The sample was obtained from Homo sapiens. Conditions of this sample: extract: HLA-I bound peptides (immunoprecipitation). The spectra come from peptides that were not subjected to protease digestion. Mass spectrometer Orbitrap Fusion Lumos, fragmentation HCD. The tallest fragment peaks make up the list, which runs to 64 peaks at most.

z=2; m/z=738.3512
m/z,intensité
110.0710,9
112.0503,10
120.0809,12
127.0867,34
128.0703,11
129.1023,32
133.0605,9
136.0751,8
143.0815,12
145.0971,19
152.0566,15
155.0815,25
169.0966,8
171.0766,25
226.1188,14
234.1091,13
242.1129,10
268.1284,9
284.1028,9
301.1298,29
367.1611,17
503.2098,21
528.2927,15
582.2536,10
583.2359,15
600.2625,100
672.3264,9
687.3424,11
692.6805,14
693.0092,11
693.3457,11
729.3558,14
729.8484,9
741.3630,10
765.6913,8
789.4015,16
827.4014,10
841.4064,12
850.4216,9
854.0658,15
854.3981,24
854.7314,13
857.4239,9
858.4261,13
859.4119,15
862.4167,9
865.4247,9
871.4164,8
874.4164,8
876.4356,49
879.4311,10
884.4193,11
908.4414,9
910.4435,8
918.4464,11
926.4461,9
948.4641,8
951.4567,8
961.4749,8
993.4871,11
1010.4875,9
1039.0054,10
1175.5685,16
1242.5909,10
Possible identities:
1) YHKVNFSPPGDTN: confident, 99%
Molecular formula: C66H94N18O21; Mass error: +2.5 ppm; Backbone bonds with an ion: 7 of 12; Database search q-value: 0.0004; Protein match: Hydroxymethylglutaryl-CoA synthase, mitochondrial (HMGCS2, P54868); Protein positions: 471-483; Organism: Homo sapiens; Observed mass: 1474.688 Da
Ion assignments:
133.0605 y(1)
234.1091 y(2)
503.2098 y(5)
600.2625 y(6)
1175.5685 y(11)
301.1298 b(2)
528.2927 b(4)
789.4015 b(6)
876.4356 b(7)
1242.5909 b(11)
672.3264 b(12)++
582.2536 y(6)-H2O
583.2359 y(6)-NH3
858.4261 b(7)-H2O
859.4119 b(7)-NH3
127.0867 int PG-CO
155.0815 int PG
367.1611 int PPGD
110.0710 imm(H)
120.0809 imm(F)
136.0751 imm(Y)